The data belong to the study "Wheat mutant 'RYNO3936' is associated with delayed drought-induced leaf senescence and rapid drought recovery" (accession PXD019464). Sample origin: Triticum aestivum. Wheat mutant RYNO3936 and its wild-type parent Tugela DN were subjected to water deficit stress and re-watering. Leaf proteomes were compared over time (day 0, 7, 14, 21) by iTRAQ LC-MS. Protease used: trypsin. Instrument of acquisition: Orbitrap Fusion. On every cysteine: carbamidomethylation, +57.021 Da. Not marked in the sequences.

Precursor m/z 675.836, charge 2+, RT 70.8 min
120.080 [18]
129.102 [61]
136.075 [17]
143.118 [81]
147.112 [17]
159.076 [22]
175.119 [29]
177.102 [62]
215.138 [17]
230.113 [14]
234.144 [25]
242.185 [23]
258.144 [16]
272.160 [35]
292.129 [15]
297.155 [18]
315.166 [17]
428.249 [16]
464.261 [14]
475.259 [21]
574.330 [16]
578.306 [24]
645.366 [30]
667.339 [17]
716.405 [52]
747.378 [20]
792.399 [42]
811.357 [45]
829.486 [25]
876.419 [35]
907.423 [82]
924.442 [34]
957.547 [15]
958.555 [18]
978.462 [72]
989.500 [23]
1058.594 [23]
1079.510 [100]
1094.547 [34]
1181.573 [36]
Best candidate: TGITADDVNAAFR, almost certain, 99%
PTMs: none
Intensity explained: 34%
Bonds covered: 8 of 12
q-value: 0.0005
Observed mass: 1349.657 Da
Residues the ladder does not order: T1-G2, D7-V8, A10-F12
Ions assigned: y10 (1079.510), y8 (907.423), y9 (978.462), y7 (792.399), b3 (272.160), y1 (175.119), y5 (578.306), b2 (159.076), immonium F (120.080), y4 (464.261)